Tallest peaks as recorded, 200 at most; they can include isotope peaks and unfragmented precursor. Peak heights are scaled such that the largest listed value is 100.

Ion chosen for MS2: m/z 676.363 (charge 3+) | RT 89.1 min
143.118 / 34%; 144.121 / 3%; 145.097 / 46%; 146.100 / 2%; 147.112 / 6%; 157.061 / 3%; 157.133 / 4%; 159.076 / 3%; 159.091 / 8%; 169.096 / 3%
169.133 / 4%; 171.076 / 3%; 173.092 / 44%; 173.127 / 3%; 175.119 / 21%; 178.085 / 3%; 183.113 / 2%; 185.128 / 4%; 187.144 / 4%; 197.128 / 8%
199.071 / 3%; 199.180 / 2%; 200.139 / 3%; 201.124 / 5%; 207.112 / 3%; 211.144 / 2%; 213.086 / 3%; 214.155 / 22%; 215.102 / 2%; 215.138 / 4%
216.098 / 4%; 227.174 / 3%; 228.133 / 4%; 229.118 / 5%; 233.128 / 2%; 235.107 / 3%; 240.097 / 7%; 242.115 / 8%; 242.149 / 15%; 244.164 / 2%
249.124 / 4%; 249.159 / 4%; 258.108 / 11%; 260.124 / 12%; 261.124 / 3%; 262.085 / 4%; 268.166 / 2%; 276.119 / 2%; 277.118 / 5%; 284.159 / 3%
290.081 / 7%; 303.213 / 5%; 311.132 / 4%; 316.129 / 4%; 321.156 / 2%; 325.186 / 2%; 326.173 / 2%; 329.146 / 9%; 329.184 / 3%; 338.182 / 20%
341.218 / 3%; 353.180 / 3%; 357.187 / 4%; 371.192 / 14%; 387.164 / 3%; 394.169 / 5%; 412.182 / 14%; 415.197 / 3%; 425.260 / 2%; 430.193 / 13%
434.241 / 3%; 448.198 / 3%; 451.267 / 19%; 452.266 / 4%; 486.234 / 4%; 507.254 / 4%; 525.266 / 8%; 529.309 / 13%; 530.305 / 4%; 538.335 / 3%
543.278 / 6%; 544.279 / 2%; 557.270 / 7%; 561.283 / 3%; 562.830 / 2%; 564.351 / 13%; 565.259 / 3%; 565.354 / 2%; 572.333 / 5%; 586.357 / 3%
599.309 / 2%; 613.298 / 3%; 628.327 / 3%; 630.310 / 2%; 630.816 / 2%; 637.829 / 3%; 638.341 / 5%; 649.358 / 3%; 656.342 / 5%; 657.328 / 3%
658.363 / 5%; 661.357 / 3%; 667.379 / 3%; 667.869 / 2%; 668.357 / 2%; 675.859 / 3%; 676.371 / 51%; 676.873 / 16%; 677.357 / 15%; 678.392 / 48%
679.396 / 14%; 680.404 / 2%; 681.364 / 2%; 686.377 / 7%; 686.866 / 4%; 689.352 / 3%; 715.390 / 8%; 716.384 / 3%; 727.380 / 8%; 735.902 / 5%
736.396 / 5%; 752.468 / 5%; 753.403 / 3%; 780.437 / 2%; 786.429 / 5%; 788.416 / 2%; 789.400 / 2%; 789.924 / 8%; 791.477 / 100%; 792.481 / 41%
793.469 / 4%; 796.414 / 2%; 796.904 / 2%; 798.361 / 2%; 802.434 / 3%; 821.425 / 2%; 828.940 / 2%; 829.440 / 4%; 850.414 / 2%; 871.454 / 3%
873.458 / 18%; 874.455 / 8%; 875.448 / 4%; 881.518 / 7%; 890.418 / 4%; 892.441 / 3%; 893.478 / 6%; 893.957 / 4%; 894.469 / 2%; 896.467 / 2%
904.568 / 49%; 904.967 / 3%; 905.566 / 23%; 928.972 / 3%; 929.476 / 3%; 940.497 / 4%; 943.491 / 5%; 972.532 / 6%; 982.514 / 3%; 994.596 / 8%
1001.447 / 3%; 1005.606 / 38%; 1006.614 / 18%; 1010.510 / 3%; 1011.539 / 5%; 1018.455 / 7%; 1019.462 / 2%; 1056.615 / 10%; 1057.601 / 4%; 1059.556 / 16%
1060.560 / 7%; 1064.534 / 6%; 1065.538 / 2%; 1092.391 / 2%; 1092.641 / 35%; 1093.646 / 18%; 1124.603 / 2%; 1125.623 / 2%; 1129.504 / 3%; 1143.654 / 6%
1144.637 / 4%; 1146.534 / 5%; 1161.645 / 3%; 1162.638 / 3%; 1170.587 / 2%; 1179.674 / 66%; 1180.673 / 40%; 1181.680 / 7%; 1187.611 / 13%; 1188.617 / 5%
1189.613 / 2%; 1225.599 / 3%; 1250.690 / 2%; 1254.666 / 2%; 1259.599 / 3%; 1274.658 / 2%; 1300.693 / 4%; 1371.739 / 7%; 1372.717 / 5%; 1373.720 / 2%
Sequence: [Carbamidomethyl]-LAEWVAIQSVSAWPEKR (0.65)
Peak assignments:
143.118 a1
144.121 a1 isotope
159.091 imm(W)
175.119 y1
214.155 a2
242.149 b2
303.213 y2
329.184 int. IQS
353.180 b3-H2O
371.192 b3
387.164 int. AEW
415.197 int. EWV
486.234 int. AEWV
529.309 y4
557.270 b4
656.342 b5
686.377 y12^2
715.390 y5
727.380 b6
735.902 y13^2
786.429 y6
828.940 y14^2
829.440 y14^2 isotope
873.458 y7
874.455 y7 isotope
893.478 y15^2
928.972 y16^2
929.476 y16^2 isotope
972.532 y8
1059.556 y9
1060.560 y9 isotope
1170.587 y10-NH3
1187.611 y10
1188.617 y10 isotope
1189.613 y10 2nd isotope
1300.693 y11
1371.739 y12

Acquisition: The sample was obtained from Mus musculus. Enzyme: trypsin. Which fragmentation method? HCD.